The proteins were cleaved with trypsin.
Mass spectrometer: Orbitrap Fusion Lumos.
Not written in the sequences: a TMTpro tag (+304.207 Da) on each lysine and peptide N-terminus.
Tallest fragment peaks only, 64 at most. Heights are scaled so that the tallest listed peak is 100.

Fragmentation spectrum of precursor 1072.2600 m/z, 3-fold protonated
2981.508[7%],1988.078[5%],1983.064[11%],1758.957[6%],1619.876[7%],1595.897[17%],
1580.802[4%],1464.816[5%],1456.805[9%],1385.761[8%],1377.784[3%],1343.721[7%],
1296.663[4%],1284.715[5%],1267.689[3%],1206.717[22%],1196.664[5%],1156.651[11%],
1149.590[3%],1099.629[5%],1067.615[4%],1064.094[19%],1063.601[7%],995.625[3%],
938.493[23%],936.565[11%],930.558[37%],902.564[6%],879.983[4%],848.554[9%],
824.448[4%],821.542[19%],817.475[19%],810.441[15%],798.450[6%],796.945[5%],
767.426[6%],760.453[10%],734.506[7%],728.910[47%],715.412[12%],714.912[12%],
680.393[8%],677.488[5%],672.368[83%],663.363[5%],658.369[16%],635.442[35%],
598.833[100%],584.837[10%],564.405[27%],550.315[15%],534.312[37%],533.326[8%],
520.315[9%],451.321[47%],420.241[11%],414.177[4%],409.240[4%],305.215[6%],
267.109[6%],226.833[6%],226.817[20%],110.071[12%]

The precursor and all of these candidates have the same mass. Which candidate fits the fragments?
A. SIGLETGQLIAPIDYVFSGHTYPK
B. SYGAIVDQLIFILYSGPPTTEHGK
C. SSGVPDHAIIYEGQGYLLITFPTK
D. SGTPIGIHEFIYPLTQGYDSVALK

D; SGTPIGIHEFIYPLTQGYDSVALK. In terms of matched b and y ions, the counts are 1 for A, 2 for B, 1 for C and 28 for D.

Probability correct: 85%
Lower-ranked matches: SGTPIGIHEFLYPLTQGYDSVALK (confidence 10%)
Fragment ions for the first candidate: b9++ (598.833); b10++ (672.368); b11++ (728.910); y1+ (451.321); b7+ (930.558); b8++ (534.312); y3+ (635.442); y2+ (564.405); b6+ (817.475); y5+ (821.542); y12+ (1595.897); b12++ (810.441); b3+ (550.315); imm. H (110.071); y8+ (1156.651); y6+ (936.565); b5+ (760.453); b11+ (1456.805); y10+ (1385.761); b12+ (1619.876); b10+ (1343.721); y4+ (734.506); y13+ (1758.957); int(HE) (267.109); y12++ (798.450); intact tag (305.215); a7+ (902.564); b9+ (1196.664); b10-H2O++ (663.363); y7+ (1099.629); y9+ (1284.715); b8+ (1067.615); int(HEF) (414.177); y13++ (879.983); y9-NH3+ (1267.689)
Further peaks fit a co-eluting peptide: DLFSGNPNFGNLLK [z=2] - b2+ (533.326); y3+ (677.488); b3+ (680.393); b4+ (767.426); b5+ (824.448); y5+ (848.554); b6+ (938.493); y6+ (995.625); b8+ (1149.590); y8+ (1206.717); b9+ (1296.663); y10+ (1377.784); y11+ (1464.816); b12+ (1580.802)